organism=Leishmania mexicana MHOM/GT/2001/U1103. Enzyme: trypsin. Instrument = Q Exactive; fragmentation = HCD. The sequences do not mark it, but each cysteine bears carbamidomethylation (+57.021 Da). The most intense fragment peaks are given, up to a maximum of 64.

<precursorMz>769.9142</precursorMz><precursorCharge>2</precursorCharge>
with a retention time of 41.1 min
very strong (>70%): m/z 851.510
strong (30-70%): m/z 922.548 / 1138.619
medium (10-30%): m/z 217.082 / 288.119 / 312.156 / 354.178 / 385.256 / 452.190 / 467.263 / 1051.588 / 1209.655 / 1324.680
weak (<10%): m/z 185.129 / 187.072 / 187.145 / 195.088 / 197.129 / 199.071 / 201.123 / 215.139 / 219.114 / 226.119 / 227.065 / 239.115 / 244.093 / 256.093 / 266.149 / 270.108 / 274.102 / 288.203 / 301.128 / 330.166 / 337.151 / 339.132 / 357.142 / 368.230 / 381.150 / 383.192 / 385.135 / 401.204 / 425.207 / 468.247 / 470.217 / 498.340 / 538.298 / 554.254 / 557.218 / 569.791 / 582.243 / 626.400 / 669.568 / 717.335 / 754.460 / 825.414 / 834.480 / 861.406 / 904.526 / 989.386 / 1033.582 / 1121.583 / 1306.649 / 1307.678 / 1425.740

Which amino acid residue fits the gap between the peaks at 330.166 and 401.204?
The residue matching the gap of 71.038 is alanine (A), residue mass 71.037.

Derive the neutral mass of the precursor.
Result 1537.814 Da; calc: (m/z − 1.00728) × 2.

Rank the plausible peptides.
LTDASEAPQQLPLR
Match confidence: 0.99

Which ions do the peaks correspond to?
288.203: y(2), 385.256: y(3), 498.340: y(4), 626.400: y(5), 754.460: y(6), 851.510: y(7), 922.548: y(8), 1051.588: y(9), 1138.619: y(10), 1209.655: y(11), 1324.680: y(12), 1425.740: y(13), 215.139: b(2), 330.166: b(3), 401.204: b(4), 368.230: y(3)-NH3, 834.480: y(7)-NH3, 1033.582: y(9)-H2O, 1121.583: y(10)-NH3, 197.129: b(2)-H2O, 312.156: b(3)-H2O, 383.192: b(4)-H2O, 187.145: a(2), 187.072: int(DA), 199.071: int(TD-H2O), 217.082: int(TD), 226.119: int(PQ), 256.093: int(DAS-H2O), 270.108: int(TDA-H2O), 274.102: int(DAS), 288.119: int(TDA), 354.178: int(PQQ), 467.263: int(PQQL)

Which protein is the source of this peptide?
Uncharacterized protein (LMXM_30_0980, E9B1P5), residues 696 to 709.

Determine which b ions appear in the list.
b2, b3 and b4.

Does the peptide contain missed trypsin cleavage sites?
Missed sites: 0.